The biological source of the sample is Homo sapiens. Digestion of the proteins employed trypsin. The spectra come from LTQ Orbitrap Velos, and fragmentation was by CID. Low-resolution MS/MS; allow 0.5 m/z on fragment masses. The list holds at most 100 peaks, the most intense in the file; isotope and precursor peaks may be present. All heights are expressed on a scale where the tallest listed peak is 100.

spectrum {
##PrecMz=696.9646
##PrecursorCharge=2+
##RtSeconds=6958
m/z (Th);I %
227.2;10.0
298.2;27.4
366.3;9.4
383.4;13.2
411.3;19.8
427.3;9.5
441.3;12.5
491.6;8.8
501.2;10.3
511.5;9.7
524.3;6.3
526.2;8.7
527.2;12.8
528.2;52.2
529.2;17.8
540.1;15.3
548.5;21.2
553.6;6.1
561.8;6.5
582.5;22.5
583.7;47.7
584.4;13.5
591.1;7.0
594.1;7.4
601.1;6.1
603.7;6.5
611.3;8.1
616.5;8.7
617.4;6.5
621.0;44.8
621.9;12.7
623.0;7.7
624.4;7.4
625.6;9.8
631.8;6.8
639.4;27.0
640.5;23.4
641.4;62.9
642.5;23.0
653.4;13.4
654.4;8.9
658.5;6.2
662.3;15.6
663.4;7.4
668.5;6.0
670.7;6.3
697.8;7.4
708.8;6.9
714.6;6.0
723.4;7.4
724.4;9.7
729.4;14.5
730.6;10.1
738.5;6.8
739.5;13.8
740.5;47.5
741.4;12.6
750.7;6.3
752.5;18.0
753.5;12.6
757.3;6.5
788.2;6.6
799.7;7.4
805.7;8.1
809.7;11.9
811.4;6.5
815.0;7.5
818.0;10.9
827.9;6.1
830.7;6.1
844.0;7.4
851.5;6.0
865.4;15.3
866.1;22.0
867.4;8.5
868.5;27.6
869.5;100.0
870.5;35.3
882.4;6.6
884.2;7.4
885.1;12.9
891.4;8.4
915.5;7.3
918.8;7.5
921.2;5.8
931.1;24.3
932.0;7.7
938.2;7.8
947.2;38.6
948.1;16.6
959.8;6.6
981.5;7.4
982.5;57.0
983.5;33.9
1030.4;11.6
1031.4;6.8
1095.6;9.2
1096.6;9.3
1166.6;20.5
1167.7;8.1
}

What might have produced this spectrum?
LIALLEVLSQK[Label:2H(4)]R[Label:13C(6)] - very strong, 99%

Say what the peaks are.
m/z 227.2: b2
m/z 298.2: b3
m/z 411.3: b4
m/z 441.3: y3
m/z 524.3: b5
m/z 528.2: y4
m/z 529.2: y4 13C
m/z 548.5: y9^2
m/z 583.7: y10^2
m/z 624.4: y5-17
m/z 641.4: y5
m/z 642.5: y5 13C
m/z 653.4: b6
m/z 723.4: y6-17
m/z 724.4: a7
m/z 740.5: y6
m/z 741.4: y6 13C
m/z 752.5: b7
m/z 851.5: y7-18
m/z 869.5: y7
m/z 870.5: y7 13C
m/z 982.5: y8
m/z 983.5: y8 13C
m/z 1095.6: y9
m/z 1166.6: y10
m/z 1167.7: y10 13C

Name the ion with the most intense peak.
The annotation at m/z 869.5 is y7, which stands for the last 7 residues (EVLSQKR), charge 1+.

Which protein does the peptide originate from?
Filamin-B (FLNB, O75369), residues 50 to 61 (shared; other genes: 1).

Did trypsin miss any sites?
No site was missed.

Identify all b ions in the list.
b2, b3, b4, b5, b6 and b7.